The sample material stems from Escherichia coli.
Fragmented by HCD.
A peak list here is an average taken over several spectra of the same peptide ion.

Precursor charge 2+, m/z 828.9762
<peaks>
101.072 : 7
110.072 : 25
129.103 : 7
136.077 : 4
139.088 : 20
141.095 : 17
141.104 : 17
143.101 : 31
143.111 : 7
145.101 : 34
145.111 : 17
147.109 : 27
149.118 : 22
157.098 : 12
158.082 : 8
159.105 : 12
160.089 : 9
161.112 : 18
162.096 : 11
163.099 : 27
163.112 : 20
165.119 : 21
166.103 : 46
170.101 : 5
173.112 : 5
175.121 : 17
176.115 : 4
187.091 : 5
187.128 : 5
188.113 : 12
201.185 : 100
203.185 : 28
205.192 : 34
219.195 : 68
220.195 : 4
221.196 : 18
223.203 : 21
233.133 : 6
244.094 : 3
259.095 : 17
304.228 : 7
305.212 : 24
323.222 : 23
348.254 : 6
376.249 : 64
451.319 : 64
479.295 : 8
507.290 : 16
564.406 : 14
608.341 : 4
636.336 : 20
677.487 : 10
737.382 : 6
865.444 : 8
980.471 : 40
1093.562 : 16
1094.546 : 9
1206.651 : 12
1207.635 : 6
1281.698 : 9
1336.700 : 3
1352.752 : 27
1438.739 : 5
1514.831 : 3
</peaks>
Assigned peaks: 451.319 -> y1 | 564.406 -> y2 | 677.487 -> y3 | 1281.698 -> y8 | 376.249 -> b1 | 507.290 -> b2 | 636.336 -> b3 | 737.382 -> b4 | 865.444 -> b5 | 980.471 -> b6 | 1093.562 -> b7 | 1206.651 -> b8 | 348.254 -> a1 | 479.295 -> a2 | 608.341 -> a3 | 101.072 -> Imm-Q | 305.212 -> tag ion | 1207.635 -> b8 iso1
Assignment: [iTRAQ8plex]-AMETQDIIK[iTRAQ8plex] - firm, 99%
Modifications: an iTRAQ 8-plex tag on the N-terminus and an iTRAQ 8-plex tag on K9
Formula: C58[13C]14H125N17[15N]2O22S
Theoretical neutral mass: 1655.9378 Da
Explained intensity: 28%
Cleavages seen: 8 of 8
Species: Escherichia coli
Order not fixed by the main ion series: none